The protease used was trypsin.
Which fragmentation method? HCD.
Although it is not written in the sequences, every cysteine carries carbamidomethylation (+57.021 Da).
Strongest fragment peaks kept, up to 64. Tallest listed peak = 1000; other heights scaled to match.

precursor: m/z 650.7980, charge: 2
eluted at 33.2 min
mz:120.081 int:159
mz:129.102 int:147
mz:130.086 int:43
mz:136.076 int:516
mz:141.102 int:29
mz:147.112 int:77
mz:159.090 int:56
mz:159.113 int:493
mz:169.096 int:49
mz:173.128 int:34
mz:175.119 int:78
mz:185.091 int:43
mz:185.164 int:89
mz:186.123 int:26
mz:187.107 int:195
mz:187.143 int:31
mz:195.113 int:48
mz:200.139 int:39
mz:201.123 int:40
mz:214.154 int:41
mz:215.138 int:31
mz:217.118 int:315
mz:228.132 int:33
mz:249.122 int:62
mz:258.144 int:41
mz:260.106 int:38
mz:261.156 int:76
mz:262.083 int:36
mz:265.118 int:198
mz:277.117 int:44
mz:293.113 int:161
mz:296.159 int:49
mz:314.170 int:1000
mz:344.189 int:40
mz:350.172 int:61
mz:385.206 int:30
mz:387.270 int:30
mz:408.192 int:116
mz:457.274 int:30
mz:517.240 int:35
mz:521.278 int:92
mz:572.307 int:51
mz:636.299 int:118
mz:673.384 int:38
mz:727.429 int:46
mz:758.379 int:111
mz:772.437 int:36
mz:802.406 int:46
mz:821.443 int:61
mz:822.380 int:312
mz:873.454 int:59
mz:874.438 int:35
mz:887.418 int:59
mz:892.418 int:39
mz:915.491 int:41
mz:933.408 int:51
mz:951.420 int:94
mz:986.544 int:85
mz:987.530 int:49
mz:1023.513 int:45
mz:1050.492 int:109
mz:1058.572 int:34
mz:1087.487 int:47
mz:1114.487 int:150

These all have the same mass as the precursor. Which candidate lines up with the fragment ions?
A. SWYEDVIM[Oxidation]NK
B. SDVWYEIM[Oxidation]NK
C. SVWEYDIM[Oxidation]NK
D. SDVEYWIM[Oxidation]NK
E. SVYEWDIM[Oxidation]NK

Candidate E. Count of matched b and y ions: 4 for A, 4 for B, 7 for C, 4 for D and 10 for E.

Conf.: 99%
Ion assignments: 129.102 [y1-H2O] | 130.086 [y1-NH3] | 136.076 [immonium Y] | 147.112 [y1] | 159.090 [immonium W] | 159.113 [a2] | 169.096 [b2-H2O] | 187.107 [b2] | 261.156 [y2] | 350.172 [b3] | 408.192 [y3] | 457.274 [y4-CH4SO] | 521.278 [y4] | 572.307 [y5-CH4SO] | 636.299 [y5] | 758.379 [y6-CH4SO] | 822.380 [y6] | 933.408 [y7-H2O] | 951.420 [y7] | 1050.492 [y8-CH4SO] | 1114.487 [y8]